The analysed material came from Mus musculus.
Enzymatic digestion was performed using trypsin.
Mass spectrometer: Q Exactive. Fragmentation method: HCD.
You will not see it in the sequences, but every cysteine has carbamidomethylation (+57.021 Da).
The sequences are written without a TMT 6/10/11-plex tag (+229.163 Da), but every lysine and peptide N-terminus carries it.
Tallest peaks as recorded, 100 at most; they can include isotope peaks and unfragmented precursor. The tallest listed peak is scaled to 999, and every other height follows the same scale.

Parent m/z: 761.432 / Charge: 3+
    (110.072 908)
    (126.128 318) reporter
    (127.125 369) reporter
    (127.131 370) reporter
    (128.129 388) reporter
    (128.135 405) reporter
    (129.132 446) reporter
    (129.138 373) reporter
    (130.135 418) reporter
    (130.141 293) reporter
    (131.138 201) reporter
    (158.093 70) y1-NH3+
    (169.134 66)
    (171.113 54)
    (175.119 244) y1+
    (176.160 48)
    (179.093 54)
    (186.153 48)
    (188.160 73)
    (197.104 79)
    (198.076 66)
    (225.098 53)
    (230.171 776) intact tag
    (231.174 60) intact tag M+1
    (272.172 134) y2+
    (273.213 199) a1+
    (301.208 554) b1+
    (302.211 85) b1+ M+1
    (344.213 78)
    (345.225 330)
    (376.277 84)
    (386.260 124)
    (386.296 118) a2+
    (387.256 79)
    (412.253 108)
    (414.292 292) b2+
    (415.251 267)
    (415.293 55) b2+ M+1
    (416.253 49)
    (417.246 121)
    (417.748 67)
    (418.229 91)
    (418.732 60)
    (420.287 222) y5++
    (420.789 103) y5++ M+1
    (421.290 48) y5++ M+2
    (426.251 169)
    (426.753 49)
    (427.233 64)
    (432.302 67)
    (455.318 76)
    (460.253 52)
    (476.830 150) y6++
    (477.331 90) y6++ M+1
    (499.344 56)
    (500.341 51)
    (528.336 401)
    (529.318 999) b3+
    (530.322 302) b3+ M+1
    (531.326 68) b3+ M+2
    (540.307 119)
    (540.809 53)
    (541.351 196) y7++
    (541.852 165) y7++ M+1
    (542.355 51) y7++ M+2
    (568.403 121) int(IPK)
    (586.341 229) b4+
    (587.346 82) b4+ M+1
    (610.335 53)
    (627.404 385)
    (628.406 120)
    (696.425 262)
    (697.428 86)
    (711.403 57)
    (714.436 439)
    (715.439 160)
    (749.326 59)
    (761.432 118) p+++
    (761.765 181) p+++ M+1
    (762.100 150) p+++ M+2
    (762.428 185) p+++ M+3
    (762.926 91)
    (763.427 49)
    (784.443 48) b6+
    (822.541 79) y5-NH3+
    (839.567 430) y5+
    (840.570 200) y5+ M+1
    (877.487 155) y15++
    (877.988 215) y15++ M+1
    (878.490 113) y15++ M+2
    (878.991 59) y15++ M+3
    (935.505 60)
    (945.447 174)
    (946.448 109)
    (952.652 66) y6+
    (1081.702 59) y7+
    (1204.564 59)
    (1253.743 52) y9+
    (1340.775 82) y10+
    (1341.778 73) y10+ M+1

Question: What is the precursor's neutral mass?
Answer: Computed: 2281.274 Da. Method: (m/z − 1.00728) × 3.

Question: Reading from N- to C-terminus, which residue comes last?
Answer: Arginine, written R.

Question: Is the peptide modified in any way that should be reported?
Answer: Yes. The peptide carries the following: deamidation on N3.

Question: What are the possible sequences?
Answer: AIN(+0.98)GPTSASGDEIPKLPR
Confidence: very strong
Competing matches: n/a